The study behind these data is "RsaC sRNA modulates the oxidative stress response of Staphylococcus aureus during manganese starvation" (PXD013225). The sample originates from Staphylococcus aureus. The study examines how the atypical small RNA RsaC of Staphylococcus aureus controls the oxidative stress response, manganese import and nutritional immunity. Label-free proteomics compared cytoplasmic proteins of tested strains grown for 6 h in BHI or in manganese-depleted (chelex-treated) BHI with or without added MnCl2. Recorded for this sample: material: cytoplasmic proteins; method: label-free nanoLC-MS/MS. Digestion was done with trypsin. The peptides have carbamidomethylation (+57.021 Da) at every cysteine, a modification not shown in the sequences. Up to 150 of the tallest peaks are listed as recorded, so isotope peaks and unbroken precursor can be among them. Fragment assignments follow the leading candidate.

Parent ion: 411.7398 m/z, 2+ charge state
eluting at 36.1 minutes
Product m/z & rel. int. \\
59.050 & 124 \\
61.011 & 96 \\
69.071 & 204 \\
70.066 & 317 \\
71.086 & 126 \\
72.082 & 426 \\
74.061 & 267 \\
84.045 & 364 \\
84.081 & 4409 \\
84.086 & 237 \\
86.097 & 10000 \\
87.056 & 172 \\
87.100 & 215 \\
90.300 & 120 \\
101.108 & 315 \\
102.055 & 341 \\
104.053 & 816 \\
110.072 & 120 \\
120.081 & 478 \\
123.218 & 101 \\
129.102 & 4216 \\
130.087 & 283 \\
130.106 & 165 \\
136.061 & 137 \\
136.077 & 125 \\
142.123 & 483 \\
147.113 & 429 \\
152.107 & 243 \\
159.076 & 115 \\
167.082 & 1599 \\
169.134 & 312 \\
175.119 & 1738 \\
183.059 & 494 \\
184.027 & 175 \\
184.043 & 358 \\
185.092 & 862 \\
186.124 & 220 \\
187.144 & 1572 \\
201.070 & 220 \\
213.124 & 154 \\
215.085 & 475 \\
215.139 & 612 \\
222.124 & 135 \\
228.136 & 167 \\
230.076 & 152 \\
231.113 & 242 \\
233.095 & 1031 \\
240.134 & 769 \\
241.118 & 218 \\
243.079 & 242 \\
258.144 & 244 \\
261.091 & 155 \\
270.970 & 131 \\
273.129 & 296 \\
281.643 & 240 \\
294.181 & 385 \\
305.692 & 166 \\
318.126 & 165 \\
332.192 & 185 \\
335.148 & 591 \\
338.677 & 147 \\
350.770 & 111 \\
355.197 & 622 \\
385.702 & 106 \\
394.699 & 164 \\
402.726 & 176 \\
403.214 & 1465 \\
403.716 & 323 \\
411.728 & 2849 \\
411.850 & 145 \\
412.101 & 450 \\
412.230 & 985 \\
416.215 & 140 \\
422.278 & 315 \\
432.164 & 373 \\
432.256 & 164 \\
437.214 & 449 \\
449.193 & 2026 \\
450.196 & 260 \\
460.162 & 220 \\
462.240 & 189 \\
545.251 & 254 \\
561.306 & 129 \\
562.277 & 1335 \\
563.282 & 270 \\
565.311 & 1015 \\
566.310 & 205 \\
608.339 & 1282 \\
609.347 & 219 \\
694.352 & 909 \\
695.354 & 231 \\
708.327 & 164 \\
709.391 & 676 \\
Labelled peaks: imm(T) 74.061, imm(E-H2O) 84.045, imm(K-NH3) 84.081, imm(L/I) 86.097, imm(L/I) M+1 87.100, imm(K) 101.108, imm(E) 102.055, imm(F) 120.081, y1-H2O 129.102, y1-NH3 130.087, y1-H2O M+1 130.106, y1 147.113, a2 187.144, b2 215.139, y2 294.181, y6²⁺ 355.197, int. TGEK 416.215, y3 422.278, y5 608.339, y5 M+1 609.347, y6 709.391
First choice: LTGEKFK
Est. probability: 0.95
PTMs: none
Molecular formula: C38H63N9O11
Share of listed intensity explained: 47%
Bonds covered: 5 of 6
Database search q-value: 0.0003
Protein match: Probable malate:quinone oxidoreductase 2 (mqo2, P65424)
Residues: 228-234
Organism: Staphylococcus aureus
Order not shown by the fragments: G3-E4